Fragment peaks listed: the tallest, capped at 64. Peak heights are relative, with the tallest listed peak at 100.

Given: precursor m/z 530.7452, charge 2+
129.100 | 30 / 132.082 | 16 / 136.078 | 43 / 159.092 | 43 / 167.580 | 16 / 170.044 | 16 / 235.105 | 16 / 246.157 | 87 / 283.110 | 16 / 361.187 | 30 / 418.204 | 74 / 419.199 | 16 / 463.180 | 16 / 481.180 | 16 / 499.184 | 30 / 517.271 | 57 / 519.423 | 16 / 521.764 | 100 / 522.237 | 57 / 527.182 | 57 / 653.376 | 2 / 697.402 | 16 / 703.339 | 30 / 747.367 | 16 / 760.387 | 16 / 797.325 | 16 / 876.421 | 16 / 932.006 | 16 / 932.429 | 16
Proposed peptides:
- QGDGWVGDAR (0.99)
Calculated mass: 1059.4734 Da
Error: +2.3 ppm
Order not fixed by the main ion series: G2-D3, A9-R10
Peak assignments: {"imm(W)": 159.09, "y2": 246.16, "b3-H2O": 283.11, "y3": 361.19, "y4": 418.20, "y5": 517.27, "precursor-NH3(2+)": 522.24, "b5-NH3": 527.18, "y6": 703.34, "y7": 760.39, "b8-H2O": 797.33, "y9": 932.43}

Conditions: Origin (species): Vitis vinifera. The study optimises a vacuum-infiltration-centrifugation method to extract apoplastic fluid from grapevine leaves for simultaneous proteome and metabolome profiling. Two cultivars, Trincadeira and Regent, were sampled from clonal plants. Proteins were fractionated by 1D gel and digested in-gel. Experimental condition: material: leaf apoplastic fluid; extract: apoplastic proteins, methanol/ammonium acetate precipitated, in-gel trypsin digest. Proteins were digested with trypsin. Spectrometer: TripleTOF 6600.